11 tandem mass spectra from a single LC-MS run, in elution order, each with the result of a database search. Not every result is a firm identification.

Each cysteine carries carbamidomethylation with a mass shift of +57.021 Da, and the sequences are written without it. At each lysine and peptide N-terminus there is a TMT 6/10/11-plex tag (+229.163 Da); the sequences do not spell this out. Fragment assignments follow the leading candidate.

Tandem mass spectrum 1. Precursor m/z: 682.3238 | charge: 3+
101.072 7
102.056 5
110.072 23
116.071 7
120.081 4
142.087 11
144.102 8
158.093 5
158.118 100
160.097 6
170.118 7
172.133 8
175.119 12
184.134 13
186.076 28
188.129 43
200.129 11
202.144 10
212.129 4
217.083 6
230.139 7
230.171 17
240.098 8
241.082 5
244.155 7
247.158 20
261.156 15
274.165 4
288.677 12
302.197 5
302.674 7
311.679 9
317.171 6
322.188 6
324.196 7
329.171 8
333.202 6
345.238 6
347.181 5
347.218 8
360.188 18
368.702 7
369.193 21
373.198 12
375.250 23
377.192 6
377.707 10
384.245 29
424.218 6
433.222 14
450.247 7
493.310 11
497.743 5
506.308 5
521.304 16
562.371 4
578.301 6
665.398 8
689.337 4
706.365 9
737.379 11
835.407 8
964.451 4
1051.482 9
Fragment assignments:
175.12,y1+
322.19,y2+
450.25,y3+
578.30,y4+
706.37,y5+
835.41,y6+
964.45,y7+
1051.48,y8+
384.25,b2+
521.30,b3+
261.16,b3++
311.68,b4++
737.38,b5+
369.19,b5++
433.22,b6++
497.74,b7++
158.09,y1-NH3+
689.34,y5-NH3+
302.67,b4-H2O++
360.19,b5-H2O++
424.22,b6-H2O++
493.31,a3+
101.07,immonium Q
102.06,immonium E
110.07,immonium H
120.08,immonium F
230.17,intact tag
Interpretation: PGHTDQESEEQQQFR (confidence 0.99)

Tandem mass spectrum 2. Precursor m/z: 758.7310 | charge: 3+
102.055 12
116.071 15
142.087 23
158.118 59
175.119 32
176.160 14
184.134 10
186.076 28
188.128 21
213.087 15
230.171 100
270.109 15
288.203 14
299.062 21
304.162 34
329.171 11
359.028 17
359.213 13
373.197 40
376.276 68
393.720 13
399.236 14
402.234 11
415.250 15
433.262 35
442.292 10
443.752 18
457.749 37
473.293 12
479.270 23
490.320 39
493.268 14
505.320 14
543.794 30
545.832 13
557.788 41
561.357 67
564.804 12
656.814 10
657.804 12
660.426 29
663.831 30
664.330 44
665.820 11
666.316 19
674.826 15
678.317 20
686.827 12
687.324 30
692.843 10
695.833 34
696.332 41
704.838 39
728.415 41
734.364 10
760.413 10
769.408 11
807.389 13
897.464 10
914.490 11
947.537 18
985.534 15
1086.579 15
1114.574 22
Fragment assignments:
376.28,y1+
393.72,b4++
914.49,b5+
457.75,b5++
985.53,b6+
493.27,b6++
1114.57,b7+
557.79,b7++
663.83,b9++
807.39,b12++
473.29,y2-H2O+
769.41,b4-NH3+
897.46,b5-NH3+
1086.58,a7+
270.11,int PDG
102.06,immonium E
230.17,intact tag
664.33,b9++ 13C
Interpretation: QRE(me)EQAEPDGTEVADK (confidence 0.20); else QREE(me)QAEPDGTEVADK (confidence 0.20)
Same sequence; the site is what is uncertain.

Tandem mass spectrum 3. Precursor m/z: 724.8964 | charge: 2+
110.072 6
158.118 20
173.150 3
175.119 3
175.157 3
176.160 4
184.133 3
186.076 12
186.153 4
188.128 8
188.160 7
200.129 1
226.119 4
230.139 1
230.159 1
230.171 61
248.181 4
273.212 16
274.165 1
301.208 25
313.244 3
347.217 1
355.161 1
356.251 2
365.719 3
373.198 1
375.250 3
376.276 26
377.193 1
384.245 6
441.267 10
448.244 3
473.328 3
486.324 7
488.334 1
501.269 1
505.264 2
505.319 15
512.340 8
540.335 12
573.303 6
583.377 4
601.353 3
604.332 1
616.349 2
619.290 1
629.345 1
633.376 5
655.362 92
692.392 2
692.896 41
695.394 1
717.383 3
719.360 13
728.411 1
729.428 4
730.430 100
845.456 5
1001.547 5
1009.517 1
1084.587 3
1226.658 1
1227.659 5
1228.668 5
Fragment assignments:
376.28,y1+
505.32,y2+
633.38,y3+
730.43,y4+
365.72,y4++
845.46,y5+
1001.55,y7+
301.21,b1+
448.24,b2+
505.26,b3+
604.33,b4+
719.36,b5+
616.35,y3-NH3+
1084.59,y8-CH4SO+
384.25,b2-CH4SO+
441.27,b3-CH4SO+
540.34,b4-CH4SO+
655.36,b5-CH4SO+
1009.52,b8-CH4SO+
273.21,a1+
692.90,prec-CH4SO++
355.16,int PQQ(deam)
230.17,intact tag
Interpretation: AM(ox)GVDPQQ(deam)K (confidence 0.98)

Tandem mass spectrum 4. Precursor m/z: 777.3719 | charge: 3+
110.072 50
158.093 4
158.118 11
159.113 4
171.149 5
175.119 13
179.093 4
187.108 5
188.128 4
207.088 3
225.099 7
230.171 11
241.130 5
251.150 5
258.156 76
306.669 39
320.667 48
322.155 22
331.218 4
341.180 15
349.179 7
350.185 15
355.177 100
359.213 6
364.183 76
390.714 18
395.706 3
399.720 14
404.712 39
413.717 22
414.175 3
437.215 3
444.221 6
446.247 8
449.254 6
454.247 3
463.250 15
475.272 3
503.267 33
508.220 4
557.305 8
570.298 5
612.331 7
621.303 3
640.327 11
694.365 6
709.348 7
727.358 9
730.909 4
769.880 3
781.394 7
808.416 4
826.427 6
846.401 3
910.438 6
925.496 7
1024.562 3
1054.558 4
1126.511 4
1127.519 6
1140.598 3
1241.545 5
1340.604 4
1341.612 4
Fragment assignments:
175.12,y1+
322.16,y2+
508.22,y4+
621.30,y5+
359.21,b1+
446.25,b2+
503.27,b3+
640.33,b4+
320.67,b4++
727.36,b5+
364.18,b5++
826.43,b6+
413.72,b6++
925.50,b7+
463.25,b7++
1024.56,b8+
570.30,b9++
158.09,y1-NH3+
258.16,y2-CH4SO+
444.22,y4-CH4SO+
557.31,y5-CH4SO+
694.37,y6-CH4SO+
781.39,y7-CH4SO+
910.44,y8-CH4SO+
1126.51,y10-CH4SO+
1241.55,y11-CH4SO+
1340.60,y12-CH4SO+
709.35,b5-H2O+
355.18,b5-H2O++
808.42,b6-H2O+
404.71,b6-H2O++
454.25,b7-H2O++
331.22,a1+
475.27,a3+
612.33,a4+
159.11,int SV-CO
187.11,int SV
207.09,int HS-H2O
225.10,int HS
251.15,int HL
437.22,int HLAD
110.07,immonium H
230.17,intact tag
1127.52,y10-CH4SO+ 13C
1341.61,y12-CH4SO+ 13C
Interpretation: ESGHSVVVDSEESHLADM(ox)R selected as M+1 (confidence 0.99)

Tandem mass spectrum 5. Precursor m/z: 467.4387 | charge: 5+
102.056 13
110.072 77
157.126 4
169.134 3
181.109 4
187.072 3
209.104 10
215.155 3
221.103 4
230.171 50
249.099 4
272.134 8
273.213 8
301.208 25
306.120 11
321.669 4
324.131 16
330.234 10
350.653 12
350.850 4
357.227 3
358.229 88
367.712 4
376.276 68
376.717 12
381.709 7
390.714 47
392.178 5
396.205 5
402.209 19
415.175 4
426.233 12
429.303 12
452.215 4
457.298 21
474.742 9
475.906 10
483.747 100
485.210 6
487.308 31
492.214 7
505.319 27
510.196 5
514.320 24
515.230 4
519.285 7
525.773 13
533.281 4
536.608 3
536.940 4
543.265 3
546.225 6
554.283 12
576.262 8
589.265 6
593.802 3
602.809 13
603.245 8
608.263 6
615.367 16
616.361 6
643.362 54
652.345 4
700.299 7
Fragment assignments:
376.28,y1+
505.32,y2+
301.21,b1+
358.23,b2+
457.30,b3+
514.32,b4+
643.36,b5+
390.71,b6++
426.23,b7++
483.75,b8++
533.28,b9++
487.31,y2-H2O+
381.71,b6-H2O++
474.74,b8-H2O++
273.21,a1+
330.23,a2+
429.30,a3+
615.37,a5+
181.11,int HA-CO
187.07,int GE
209.10,int HA
306.12,int GEH-H2O
324.13,int GEH
102.06,immonium E
110.07,immonium H
230.17,intact tag
Interpretation: AGVGEHADVPGPVM(ox)VEEK and a potassium ion in place of a proton (+37.956 Da), position not fixed by the fragments (confidence 0.65); else AGVGEHADVP(ox)GPVMVEEK, carrying a potassium ion in place of a proton (+37.956 Da) at an undetermined site (confidence 0.25)
Same sequence; the site is what is uncertain.

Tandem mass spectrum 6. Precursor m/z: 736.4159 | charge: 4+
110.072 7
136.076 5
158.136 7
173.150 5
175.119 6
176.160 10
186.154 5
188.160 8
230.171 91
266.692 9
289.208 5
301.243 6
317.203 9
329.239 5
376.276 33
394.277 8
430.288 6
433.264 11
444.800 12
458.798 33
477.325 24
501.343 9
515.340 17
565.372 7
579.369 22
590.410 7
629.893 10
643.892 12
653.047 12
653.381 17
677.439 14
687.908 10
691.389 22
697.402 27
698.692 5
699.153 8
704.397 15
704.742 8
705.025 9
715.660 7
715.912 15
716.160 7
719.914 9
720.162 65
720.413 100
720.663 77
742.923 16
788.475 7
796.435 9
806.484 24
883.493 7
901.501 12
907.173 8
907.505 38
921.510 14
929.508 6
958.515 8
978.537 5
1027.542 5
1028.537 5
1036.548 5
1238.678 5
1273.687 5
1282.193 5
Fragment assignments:
376.28,y1+
477.33,y2+
590.41,y3+
677.44,y4+
806.48,y5+
921.51,y6+
697.40,y8++
317.20,b1+
430.29,b2+
394.28,b3++
458.80,b4++
515.34,b5++
579.37,b6++
643.89,b7++
788.48,y5-H2O+
289.21,a1+
720.16,prec-CH4SO++++
230.17,intact tag
720.41,prec-CH4SO++++ 13C
720.66,prec-CH4SO++++ 13C2
Interpretation: SLKELQEM(ox)DKDDESLTK selected as M+1 (confidence 0.99)

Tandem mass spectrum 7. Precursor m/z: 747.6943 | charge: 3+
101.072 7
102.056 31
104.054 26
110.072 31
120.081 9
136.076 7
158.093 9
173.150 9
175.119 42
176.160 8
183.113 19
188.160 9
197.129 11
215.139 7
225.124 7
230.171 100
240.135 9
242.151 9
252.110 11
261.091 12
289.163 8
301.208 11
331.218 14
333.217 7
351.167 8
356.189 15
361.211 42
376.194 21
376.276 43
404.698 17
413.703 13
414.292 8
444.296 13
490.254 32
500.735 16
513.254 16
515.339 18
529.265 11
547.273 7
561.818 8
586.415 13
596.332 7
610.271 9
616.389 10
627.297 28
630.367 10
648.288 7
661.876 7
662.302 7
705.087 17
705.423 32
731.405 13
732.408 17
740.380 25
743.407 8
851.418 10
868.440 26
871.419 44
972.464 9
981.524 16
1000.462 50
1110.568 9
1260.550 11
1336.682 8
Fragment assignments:
175.12,y1+
289.16,y2+
376.19,y3+
513.25,y4+
627.30,y5+
740.38,y6+
868.44,y7+
981.52,y8+
1110.57,y9+
361.21,b1+
490.25,b2+
547.27,b3+
871.42,b6+
1000.46,b7+
1260.55,b9+
158.09,y1-NH3+
610.27,y5-NH3+
851.42,y7-NH3+
529.27,b3-H2O+
333.22,a1+
972.46,a7+
242.15,int IQ
252.11,int NH
261.09,int EM
101.07,immonium Q
102.06,immonium E
104.05,immonium M
110.07,immonium H
230.17,intact tag
Interpretation: MEGD(-h2o)LNEMEIQLNHSNR (confidence 0.45)

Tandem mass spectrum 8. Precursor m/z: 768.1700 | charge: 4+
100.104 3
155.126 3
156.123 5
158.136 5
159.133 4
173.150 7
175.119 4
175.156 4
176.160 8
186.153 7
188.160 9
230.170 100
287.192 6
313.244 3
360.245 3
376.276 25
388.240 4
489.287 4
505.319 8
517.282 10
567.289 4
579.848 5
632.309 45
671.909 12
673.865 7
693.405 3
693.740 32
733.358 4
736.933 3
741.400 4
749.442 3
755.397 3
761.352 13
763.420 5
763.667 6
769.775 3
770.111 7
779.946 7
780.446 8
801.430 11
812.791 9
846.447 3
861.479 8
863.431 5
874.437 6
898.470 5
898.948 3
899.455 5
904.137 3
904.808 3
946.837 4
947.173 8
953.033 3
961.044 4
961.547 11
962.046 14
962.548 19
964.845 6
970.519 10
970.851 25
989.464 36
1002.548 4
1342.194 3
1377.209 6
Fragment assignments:
376.28,y1+
505.32,y2+
801.43,y5+
579.85,y6++
287.19,b1+
388.24,b2+
517.28,b3+
632.31,b4+
761.35,b5+
989.46,b7+
673.87,b8++
755.40,b9++
863.43,b11++
360.25,a2+
489.29,a3+
733.36,a5+
763.67,prec-H2O++++
749.44,int VEKY
230.17,intact tag
Interpretation: GTEDEVEKYSESVKD(-h2o)AQEK (confidence 0.85)

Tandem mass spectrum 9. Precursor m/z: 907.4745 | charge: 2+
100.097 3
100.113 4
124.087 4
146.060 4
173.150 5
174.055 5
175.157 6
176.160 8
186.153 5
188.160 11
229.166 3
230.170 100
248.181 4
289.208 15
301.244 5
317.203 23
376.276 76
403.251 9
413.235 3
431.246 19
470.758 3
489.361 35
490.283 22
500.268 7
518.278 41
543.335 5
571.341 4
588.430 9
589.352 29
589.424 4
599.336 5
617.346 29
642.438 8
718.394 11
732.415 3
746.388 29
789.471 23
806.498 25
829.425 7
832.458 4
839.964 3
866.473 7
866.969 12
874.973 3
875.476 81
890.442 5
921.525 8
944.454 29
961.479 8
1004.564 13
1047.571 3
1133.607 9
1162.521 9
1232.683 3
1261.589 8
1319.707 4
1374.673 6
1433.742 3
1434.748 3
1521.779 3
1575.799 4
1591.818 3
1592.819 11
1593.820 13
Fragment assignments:
376.28,y1+
489.36,y2+
588.43,y3+
806.50,y4+
921.53,y5+
317.20,b1+
431.25,b2+
518.28,b3+
617.35,b4+
746.39,b5+
789.47,y4-NH3+
1004.56,y6-CH4SO+
1133.61,y7-CH4SO+
1319.71,y9-CH4SO+
1433.74,y10-CH4SO+
413.24,b2-H2O+
500.27,b3-H2O+
599.34,b4-H2O+
829.43,b6-CH4SO+
944.45,b7-CH4SO+
1162.52,b8-CH4SO+
1261.59,b9-CH4SO+
1374.67,b10-CH4SO+
289.21,a1+
403.25,a2+
490.28,a3+
589.35,a4+
718.39,a5+
875.48,prec-CH4SO++
230.17,intact tag
1434.75,y10-CH4SO+ 13C
Interpretation: SNSVEM(ox)DW(diox)VLK (confidence 0.90)

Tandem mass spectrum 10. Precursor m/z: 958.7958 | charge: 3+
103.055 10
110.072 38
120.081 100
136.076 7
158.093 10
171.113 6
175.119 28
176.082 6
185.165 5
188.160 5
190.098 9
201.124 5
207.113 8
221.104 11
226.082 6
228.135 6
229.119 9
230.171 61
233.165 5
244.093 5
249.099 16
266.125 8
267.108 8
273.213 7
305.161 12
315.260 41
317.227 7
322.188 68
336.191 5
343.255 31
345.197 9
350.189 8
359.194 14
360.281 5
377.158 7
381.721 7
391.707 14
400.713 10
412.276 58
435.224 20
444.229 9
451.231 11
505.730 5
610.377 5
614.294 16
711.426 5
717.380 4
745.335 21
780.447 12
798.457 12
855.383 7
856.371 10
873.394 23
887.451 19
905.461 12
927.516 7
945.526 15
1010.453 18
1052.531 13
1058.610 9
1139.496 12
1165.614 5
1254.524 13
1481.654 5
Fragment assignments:
175.12,y1+
322.19,y2+
451.23,y3+
614.29,y4+
745.34,y5+
873.39,y6+
1010.45,y7+
505.73,y7++
1139.50,y8+
1254.52,y9+
1481.65,y11+
855.38,y13++
343.26,b1+
717.38,b4+
905.46,b6+
1052.53,b7+
1165.61,b8+
158.09,y1-NH3+
305.16,y2-NH3+
856.37,y6-NH3+
887.45,b6-H2O+
315.26,a1+
201.12,int VE-CO
226.08,int EN-H2O
228.14,int NL
229.12,int VE
244.09,int EN
249.10,int EH-H2O
266.13,int HQ
267.11,int EH
110.07,immonium H
120.08,immonium F
136.08,immonium Y
230.17,intact tag
Interpretation: LCP(ox)TTSFLVENLDEHQMYEFR (confidence 0.75)

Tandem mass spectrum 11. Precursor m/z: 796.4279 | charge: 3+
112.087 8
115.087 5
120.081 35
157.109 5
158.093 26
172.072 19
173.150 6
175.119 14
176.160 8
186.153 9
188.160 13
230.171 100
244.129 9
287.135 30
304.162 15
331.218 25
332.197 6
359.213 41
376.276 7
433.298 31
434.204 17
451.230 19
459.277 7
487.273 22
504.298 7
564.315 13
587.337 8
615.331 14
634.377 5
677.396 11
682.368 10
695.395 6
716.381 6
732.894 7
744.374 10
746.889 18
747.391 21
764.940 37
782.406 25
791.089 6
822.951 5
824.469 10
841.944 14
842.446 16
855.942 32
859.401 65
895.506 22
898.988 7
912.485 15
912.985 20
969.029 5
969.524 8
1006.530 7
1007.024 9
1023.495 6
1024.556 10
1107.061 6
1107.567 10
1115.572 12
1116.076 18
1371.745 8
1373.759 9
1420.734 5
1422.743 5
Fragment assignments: -
Interpretation: unidentified

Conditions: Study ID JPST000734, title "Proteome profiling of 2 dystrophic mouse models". Sample species: Mus musculus. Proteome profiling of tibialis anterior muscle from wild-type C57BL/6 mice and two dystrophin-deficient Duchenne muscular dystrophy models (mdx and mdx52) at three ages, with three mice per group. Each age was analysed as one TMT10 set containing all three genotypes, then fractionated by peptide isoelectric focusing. Sample conditions: strain: C57BL/6 background; material: tibialis anterior muscle; health: mixed: healthy and Duchenne muscular dystrophy models; multiplexed genotypes: wild type, mdx, mdx52 (3 mice each); fraction: IEF fraction 43. Proteolysis: trypsin. How were the spectra acquired? On Q Exactive, using HCD.